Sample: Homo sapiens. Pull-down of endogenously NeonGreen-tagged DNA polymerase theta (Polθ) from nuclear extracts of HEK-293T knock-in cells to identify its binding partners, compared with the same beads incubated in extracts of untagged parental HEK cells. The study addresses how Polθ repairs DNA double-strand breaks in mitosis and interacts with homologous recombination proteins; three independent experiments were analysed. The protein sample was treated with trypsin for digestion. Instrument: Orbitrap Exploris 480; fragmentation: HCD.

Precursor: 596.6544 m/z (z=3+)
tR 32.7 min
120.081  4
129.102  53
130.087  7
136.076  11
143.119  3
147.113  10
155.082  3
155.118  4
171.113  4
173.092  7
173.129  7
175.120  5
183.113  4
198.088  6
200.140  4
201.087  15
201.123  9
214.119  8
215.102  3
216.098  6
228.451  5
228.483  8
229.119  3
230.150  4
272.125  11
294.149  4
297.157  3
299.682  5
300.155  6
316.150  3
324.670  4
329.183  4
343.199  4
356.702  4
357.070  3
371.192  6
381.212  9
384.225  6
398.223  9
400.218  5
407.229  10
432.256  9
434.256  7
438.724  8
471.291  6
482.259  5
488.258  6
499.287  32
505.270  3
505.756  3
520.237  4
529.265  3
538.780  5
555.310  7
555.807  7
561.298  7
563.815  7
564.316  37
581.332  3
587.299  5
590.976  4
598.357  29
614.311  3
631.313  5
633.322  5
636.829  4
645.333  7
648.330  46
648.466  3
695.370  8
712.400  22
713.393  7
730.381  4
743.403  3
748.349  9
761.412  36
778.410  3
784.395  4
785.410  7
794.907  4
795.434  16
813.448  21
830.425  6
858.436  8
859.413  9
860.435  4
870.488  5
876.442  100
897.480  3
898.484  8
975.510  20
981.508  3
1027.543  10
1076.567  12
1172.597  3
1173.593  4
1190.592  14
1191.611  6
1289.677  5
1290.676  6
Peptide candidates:
- KAEAVVNTVDISEREK | near certain, 99%
Mass error: -0.6 ppm
Intensity explained: 78%
Bond coverage: 14 of 15
Source protein: pre-rRNA 2'-O-ribose RNA methyltransferase FTSJ3 (FTSJ3, Q8IY81)
Position in protein: 763-778
Fragment assignments: 129.102 [y1-H2O]; 130.087 [y1-NH3]; 143.119 [int. AV-CO]; 147.113 [y1]; 171.113 [int. AV]; 173.092 [int. AE-CO]; 173.129 [int. TV-CO]; 183.113 [b2-NH3]; 198.088 [int. NT-H2O]; 200.140 [b2]; 201.087 [int. AE]; 201.123 [int. TV]; 214.119 [int. VN]; 215.102 [int. VD]; 216.098 [int. NT]; 229.119 [int. DI]; 272.125 [int. AEA]; 299.682 [b6²⁺]; 300.155 [int. EAV]; 316.150 [int. TVD]; 324.670 [y5²⁺]; 329.183 [b3]; 356.702 [b7²⁺]; 371.192 [int. AEAV]; 381.212 [y6²⁺]; 384.225 [int. AVVN]; 398.223 [b8-H2O²⁺]; 400.218 [b4]; 407.229 [b8²⁺]; 432.256 [y3]; 438.724 [y7²⁺]; 471.291 [a5]; 482.259 [b5-NH3]; 488.258 [y8²⁺]; 499.287 [b5]; 505.270 [b10-H2O²⁺]; 505.756 [b10-NH3²⁺]; 538.780 [y9²⁺]; 561.298 [y4]; 581.332 [b6-NH3]; 587.299 [y10-NH3²⁺]; 590.976 [precursor-NH3³⁺]; 598.357 [b6]; 631.313 [y5-NH3]; 636.829 [y11-NH3²⁺]; 645.333 [y11²⁺]; 648.330 [y5]; 695.370 [b7-NH3]; 712.400 [b7]; 730.381 [y13²⁺]; 743.403 [y6-H2O]; 761.412 [y6]; 794.907 [y14²⁺]; 795.434 [b8-H2O]; 813.448 [b8]; 830.425 [y15²⁺]; 858.436 [y7-H2O]; 859.413 [y7-NH3]; 876.442 [y7]; 975.510 [y8]; 1027.543 [b10]; 1076.567 [y9]; 1172.597 [y10-H2O]; 1173.593 [y10-H2O 13C]; 1190.592 [y10]; 1289.677 [y11]; 1290.676 [y11 13C]